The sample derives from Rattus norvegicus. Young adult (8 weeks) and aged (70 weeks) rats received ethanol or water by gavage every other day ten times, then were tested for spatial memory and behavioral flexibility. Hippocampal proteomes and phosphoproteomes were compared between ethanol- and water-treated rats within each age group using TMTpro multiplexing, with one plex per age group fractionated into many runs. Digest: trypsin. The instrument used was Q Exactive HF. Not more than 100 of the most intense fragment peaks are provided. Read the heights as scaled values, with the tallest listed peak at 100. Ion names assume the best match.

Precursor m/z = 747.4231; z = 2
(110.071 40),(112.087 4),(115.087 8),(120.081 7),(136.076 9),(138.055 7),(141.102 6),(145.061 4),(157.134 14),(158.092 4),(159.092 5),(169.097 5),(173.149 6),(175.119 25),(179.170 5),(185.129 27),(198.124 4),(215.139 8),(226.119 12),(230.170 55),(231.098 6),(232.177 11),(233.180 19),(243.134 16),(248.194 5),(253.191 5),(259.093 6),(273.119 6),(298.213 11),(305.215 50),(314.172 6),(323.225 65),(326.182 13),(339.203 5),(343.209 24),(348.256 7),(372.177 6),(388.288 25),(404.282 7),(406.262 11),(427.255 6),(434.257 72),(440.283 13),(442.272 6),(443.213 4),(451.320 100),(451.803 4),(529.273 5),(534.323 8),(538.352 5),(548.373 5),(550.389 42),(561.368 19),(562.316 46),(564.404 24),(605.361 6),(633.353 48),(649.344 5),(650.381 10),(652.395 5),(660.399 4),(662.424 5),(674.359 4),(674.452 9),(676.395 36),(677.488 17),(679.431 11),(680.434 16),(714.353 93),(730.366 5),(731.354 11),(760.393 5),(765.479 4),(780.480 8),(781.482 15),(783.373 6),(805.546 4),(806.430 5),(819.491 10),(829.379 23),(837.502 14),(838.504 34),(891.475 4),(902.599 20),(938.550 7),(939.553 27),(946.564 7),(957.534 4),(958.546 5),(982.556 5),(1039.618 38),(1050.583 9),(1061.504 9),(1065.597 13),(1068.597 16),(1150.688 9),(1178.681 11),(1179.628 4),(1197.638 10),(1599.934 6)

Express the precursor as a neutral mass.
First m/z − 1.00728, then × 2: 1492.832 Da.

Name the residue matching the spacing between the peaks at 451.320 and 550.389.
The distance between the peaks is 99.069, which fits the residue mass of valine (V), 99.068.

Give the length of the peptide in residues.
Residues: 11.

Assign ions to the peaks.
157.13 a2
185.13 b2
298.21 b3
305.22 intact tag
314.17 int(ALE)
372.18 int(LEE)
427.26 b4
443.21 int(ALEE)
451.32 y1
550.39 y2
679.43 y3
780.48 y4
819.49 y5-18
837.50 y5
938.55 y6

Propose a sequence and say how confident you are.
{"LALEETGTEVK[TMTpro]": "almost certain, 99%"}

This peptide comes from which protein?
Neurochondrin (Ncdn, O35095), residues 320 to 330.

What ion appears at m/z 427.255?
That peak, m/z 427.255, is b4: the first 4 residues (LALE), charge 1+.

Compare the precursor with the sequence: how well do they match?
Calculated m/z 747.4227 implies an error of +0.5 ppm.

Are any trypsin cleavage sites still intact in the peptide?
None present.